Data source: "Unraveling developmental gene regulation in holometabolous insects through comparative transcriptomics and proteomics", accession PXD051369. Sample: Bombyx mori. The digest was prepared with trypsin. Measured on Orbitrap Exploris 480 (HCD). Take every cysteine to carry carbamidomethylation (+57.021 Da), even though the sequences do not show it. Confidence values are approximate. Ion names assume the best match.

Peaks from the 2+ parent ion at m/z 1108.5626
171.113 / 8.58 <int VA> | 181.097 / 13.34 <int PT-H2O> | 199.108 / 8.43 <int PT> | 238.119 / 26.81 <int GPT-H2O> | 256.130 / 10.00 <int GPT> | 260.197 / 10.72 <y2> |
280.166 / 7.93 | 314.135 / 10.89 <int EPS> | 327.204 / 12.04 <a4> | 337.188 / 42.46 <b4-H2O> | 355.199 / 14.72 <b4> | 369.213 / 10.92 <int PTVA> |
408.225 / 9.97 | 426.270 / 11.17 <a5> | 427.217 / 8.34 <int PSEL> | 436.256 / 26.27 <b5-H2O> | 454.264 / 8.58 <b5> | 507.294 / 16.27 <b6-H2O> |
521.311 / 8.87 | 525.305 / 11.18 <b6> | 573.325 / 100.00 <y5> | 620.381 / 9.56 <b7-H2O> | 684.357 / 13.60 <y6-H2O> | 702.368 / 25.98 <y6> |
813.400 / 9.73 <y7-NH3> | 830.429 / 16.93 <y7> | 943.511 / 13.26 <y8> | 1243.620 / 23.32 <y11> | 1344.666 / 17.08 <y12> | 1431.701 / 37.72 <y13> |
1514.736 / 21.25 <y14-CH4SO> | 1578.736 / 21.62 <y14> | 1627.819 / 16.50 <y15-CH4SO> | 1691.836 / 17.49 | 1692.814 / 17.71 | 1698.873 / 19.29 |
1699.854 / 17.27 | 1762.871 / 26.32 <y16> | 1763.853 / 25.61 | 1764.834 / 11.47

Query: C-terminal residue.
K (lysine).

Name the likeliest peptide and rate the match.
1. VGPTVALM[Oxidation]STGNELQEPSELK	very high, 99%

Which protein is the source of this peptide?
Gephyrin (BmGphn, A0A2Z6BY24), residues 372 to 392.

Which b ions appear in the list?
b4, b5 and b6.

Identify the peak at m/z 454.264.
The m/z 454.264 peak is b5, meaning the first 5 residues (VGPTV), charge 1+.

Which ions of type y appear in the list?
y2, y5, y6, y7, y8, y11, y12, y13, y14 and y16.